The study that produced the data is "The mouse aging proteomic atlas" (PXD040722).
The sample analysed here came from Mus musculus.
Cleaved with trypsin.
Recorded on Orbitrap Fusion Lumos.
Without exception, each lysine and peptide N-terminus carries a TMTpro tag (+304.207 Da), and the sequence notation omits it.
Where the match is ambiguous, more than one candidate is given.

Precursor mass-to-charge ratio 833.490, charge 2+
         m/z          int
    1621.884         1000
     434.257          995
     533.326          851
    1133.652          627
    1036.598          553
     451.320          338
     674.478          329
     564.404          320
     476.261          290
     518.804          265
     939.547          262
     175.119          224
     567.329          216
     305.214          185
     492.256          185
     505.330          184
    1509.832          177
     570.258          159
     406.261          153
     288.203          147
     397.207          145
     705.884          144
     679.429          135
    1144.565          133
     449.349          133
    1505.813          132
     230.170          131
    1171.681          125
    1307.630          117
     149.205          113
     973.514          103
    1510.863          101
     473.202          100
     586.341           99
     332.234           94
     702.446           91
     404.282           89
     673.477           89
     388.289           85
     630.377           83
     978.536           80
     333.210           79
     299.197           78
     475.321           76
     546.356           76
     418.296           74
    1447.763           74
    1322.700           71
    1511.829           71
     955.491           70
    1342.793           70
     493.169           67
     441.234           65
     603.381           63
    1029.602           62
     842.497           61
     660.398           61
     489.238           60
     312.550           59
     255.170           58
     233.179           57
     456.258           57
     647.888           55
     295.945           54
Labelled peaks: y(1) +K (451.320), y(2) +I (564.404), y(3) +D (679.429), y(4) +Y (842.497), y(5) +P (939.547), y(6) +P (1036.598), y(6)²⁺ (518.804), y(7) +P (1133.652), y(7)²⁺ (567.329), b(1) +E (434.257), b(2) +V (533.326), b(3) +P (630.377), a(1) (406.261), a(2) (505.330), PPYD internal (473.202), PYDI internal (489.238), PPPYD internal (570.258), cleaved tag (305.214)
Call: EVPPPYDIK
Chance of being right: 99%
Elemental formula: C66[13C]14H126N12[15N]4O21; Theoretical neutral mass: 1664.9635 Da; Intensity explained: 49%; Source protein: E3 ubiquitin-protein ligase RBBP6 (Rbbp6, P97868); Location: 802-810; Species: Mus musculus; Observed mass: 1664.965 Da